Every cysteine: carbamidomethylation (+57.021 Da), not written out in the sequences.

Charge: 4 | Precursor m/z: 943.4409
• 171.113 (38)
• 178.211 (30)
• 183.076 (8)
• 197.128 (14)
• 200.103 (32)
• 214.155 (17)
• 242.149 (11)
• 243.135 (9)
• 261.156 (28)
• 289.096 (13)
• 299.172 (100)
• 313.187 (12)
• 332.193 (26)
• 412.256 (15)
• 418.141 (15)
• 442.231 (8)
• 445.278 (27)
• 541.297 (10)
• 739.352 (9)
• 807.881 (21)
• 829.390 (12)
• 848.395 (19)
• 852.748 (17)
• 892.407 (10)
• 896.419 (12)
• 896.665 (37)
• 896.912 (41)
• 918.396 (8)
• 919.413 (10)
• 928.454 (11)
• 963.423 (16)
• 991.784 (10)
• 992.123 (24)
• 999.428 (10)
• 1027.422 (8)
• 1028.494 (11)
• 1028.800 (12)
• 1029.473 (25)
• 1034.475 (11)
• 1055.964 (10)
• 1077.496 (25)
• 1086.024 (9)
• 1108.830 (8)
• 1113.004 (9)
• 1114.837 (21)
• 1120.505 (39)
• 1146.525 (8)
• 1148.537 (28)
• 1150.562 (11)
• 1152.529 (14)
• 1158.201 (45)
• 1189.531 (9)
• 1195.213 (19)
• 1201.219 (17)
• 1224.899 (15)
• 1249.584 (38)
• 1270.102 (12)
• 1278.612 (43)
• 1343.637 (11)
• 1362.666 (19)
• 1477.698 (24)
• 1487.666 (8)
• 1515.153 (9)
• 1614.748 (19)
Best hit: VAQLEEQCQEPCKDTVQIHDITGKDCQDIANK - 99%
Calculated mass: 3769.7346 Da
Precursor mass error: -0.0 ppm
Intensity explained: 66%
Bond coverage: 19 of 31
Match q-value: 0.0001
Observed mass: 3769.734 Da
Peak labels:
• 171.113 (38) b2
• 178.211 (30) n/a
• 183.076 (8) n/a
• 197.128 (14) n/a
• 200.103 (32) internal AQ
• 214.155 (17) internal QL-28
• 242.149 (11) internal QL
• 243.135 (9) internal LE
• 261.156 (28) y2
• 289.096 (13) internal QC
• 299.172 (100) b3
• 313.187 (12) internal AQL
• 332.193 (26) y3
• 412.256 (15) b4
• 418.141 (15) internal EQC
• 442.231 (8) internal AQLE
• 445.278 (27) y4
• 541.297 (10) b5
• 739.352 (9) y13^2
• 807.881 (21) y14^2
• 829.390 (12) n/a
• 848.395 (19) y7
• 852.748 (17) y22^3
• 892.407 (10) n/a
• 896.419 (12) n/a
• 896.665 (37) n/a
• 896.912 (41) n/a
• 918.396 (8) n/a
• 919.413 (10) n/a
• 928.454 (11) y16^2
• 963.423 (16) y8
• 991.784 (10) y25^3
• 992.123 (24) y25^3+i
• 999.428 (10) n/a
• 1027.422 (8) n/a
• 1028.494 (11) n/a
• 1028.800 (12) n/a
• 1029.473 (25) n/a
• 1034.475 (11) y26^3
• 1055.964 (10) n/a
• 1077.496 (25) y27^3
• 1086.024 (9) y19^2
• 1108.830 (8) n/a
• 1113.004 (9) n/a
• 1114.837 (21) n/a
• 1120.505 (39) y28^3
• 1146.525 (8) n/a
• 1148.537 (28) y10
• 1150.562 (11) n/a
• 1152.529 (14) n/a
• 1158.201 (45) y29^3
• 1189.531 (9) n/a
• 1195.213 (19) n/a
• 1201.219 (17) n/a
• 1224.899 (15) n/a
• 1249.584 (38) y11
• 1270.102 (12) y22-17^2
• 1278.612 (43) y22^2
• 1343.637 (11) n/a
• 1362.666 (19) y12
• 1477.698 (24) y13
• 1487.666 (8) n/a
• 1515.153 (9) n/a
• 1614.748 (19) y14

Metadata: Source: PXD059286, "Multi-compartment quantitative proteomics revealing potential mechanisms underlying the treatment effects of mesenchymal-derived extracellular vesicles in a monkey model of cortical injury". This one is from Macaca mulatta. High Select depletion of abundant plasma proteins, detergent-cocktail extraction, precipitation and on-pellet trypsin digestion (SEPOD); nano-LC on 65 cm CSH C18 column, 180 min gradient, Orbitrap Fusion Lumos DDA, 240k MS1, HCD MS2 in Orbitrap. The sample: material: depleted plasma; health: cortical injury of primary motor cortex; time: 14 days after injury (before second infusion). Proteolytic enzyme: trypsin. Measured on Orbitrap Fusion Lumos (HCD).